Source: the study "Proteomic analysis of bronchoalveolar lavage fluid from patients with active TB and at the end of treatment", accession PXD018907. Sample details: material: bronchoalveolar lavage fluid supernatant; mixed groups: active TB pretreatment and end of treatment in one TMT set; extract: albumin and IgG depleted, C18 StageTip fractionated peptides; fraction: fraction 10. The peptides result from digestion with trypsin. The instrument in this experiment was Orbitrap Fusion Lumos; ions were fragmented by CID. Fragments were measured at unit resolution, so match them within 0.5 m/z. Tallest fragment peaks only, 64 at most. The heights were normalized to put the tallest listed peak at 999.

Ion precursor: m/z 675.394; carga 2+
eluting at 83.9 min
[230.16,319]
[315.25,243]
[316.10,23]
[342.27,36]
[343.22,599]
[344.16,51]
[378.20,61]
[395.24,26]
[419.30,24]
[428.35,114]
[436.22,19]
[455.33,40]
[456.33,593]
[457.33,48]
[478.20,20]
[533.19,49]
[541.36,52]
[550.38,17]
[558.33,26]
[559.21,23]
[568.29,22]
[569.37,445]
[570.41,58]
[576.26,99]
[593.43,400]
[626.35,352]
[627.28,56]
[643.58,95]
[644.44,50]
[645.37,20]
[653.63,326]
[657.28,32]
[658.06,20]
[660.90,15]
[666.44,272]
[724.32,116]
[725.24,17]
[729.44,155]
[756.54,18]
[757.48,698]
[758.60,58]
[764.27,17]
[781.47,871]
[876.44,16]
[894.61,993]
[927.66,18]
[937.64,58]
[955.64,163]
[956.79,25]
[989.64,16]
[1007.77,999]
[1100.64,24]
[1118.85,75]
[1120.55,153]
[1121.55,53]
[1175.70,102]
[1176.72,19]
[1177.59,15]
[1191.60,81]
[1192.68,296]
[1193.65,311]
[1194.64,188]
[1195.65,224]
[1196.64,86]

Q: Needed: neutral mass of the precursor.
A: Applying (m/z − 1.00728) × 2 yields 1348.773 Da.

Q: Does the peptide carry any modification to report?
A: Yes. Modification(s): a TMT 6/10/11-plex tag on the N-terminus.

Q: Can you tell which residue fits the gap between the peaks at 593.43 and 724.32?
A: With a residue mass of 131.04, methionine (M) matches the gap of 130.89.

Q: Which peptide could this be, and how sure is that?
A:
  (tmt)-LILGMPTYGR (almost certain, 99%)

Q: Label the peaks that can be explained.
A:
395.24  y3
593.43  y5
724.32  y6
781.47  y7
894.61  y8
1007.77  y9
343.22  b1
456.33  b2
569.37  b3
626.35  b4
757.48  b5
955.64  b7
1118.85  b8
1175.70  b9
378.20  y3-NH3
478.20  y4-H2O
576.26  y5-NH3
937.64  b7-H2O
1100.64  b8-H2O
315.25  a1
428.35  a2
541.36  a3
729.44  a5
666.44  prec-H2O^2
457.33  b2 iso1
570.41  b3 iso1
627.28  b4 iso1
725.24  y6 iso1
758.60  b5 iso1
956.79  b7 iso1
1176.72  b9 iso1

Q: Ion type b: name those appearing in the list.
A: b1, b2, b3, b4, b5, b7, b8 and b9.

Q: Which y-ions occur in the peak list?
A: y3, y5, y6, y7, y8 and y9.